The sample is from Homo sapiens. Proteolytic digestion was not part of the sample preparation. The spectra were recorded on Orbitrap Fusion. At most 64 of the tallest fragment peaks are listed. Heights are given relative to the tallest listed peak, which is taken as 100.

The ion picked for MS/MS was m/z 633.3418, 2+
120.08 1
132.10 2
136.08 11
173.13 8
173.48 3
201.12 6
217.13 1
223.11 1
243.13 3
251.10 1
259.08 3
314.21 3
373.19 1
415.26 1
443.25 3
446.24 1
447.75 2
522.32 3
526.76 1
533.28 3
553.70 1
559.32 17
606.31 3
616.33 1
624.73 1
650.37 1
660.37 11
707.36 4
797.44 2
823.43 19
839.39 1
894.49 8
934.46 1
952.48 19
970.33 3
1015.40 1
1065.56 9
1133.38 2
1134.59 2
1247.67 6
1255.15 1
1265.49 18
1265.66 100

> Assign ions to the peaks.
132.10,y1
136.08,Y immonium
173.13,a2
201.12,b2
243.13,internal LE
314.21,b3
415.26,a4
443.25,b4
533.28,y9(2+)
559.32,y5
606.31,b5
660.37,y6
707.36,b6
823.43,y7
934.46,y8-H2O
952.48,y8
1065.56,y9
1134.59,b10

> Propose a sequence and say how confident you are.
#1 SLLEYTPSSRL - 99%